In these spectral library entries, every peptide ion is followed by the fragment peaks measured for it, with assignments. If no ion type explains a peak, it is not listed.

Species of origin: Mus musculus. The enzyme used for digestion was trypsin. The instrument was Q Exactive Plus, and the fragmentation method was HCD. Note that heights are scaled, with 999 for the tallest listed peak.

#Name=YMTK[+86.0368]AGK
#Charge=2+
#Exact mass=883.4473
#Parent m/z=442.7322
#m/z height ion
104.053 39 M immonium
129.103 151 y1-H2O
130.086 58 y1-NH3
136.076 999 Y immonium
147.113 82 y1
186.124 54 y2-H2O
204.135 219 y2
258.181 27 internal K[+86.0368]A-CO
267.117 297 a2
275.172 356 y3
286.177 28 internal K[+86.0368]A
288.193 38 internal TK[+86.0368]-CO
295.112 22 b2
298.177 22 internal TK[+86.0368]-H2O
316.188 133 internal TK[+86.0368]
343.197 18 internal K[+86.0368]AG
369.214 26 internal TK[+86.0368]A-H2O
387.225 115 internal TK[+86.0368]A
429.219 103 internal MTK[+86.0368]-H2O
447.229 34 internal MTK[+86.0368]
489.306 111 y4
572.345 34 y5-H2O
590.353 268 y5
703.382 43 y6-H2O
721.394 140 y6
Confidence: 0.90

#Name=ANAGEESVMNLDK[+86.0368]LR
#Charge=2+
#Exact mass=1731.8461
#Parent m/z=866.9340
#m/z height ion
102.055 83 E immonium
129.066 64 internal AG
158.093 108 a2
159.077 34 internal GE-CO
169.061 135 b2-NH3
175.119 261 y1
186.088 644 b2
187.072 143 internal GE
239.115 35 b3-H2O
240.098 49 b3-NH3
243.110 55 internal NAG
257.126 135 b3
258.107 137 internal AGE
259.093 67 internal EE
288.203 110 y2
297.120 190 b4-NH3
314.146 81 b4
316.114 48 internal GEE
372.153 65 internal NAGE
387.152 44 internal AGEE
426.164 69 b5-NH3
443.190 48 b5
443.252 37 internal LDK[+86.0368]
502.336 367 y3
617.363 211 y4
730.452 157 y5
827.469 63 y6-NH3
844.492 467 y6
957.513 33 y7-H2O
958.505 69 y7-NH3
975.533 999 y7
1074.597 430 y8
1144.614 36 y9-NH3
1161.630 662 y9
1272.664 86 y10-H2O
1290.676 446 y10
1419.710 125 y11
1459.727 36 y12-NH3
1476.748 235 y12
1547.776 85 y13
Confidence: 0.90

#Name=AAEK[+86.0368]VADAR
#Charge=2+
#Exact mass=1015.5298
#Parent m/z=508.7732
#m/z height ion
102.055 28 E immonium
115.087 290 a2
143.082 262 b2
158.093 29 y1-NH3
173.093 38 internal AE-CO
175.120 106 y1
201.088 39 internal AE
229.130 39 y2-NH3
244.130 11 a3
246.157 999 y2
272.125 38 b3
286.141 19 internal VAD
286.213 55 internal K[+86.0368]V-CO
314.208 26 internal K[+86.0368]V
361.184 123 y3
373.216 50 y6++
385.245 16 internal K[+86.0368]VA
397.208 34 internal AEK[+86.0368]-H2O
415.222 69 internal AEK[+86.0368]
428.729 12 y7-H2O++
432.221 458 y4
437.736 14 y7++
458.266 17 a4
468.245 22 b4-H2O
486.256 72 b4
500.275 16 internal K[+86.0368]VAD
531.290 795 y5
585.326 11 b5
727.412 34 y6-H2O
745.424 381 y6
856.455 91 y7-H2O
874.466 300 y7
945.502 32 y8
Confidence: 0.90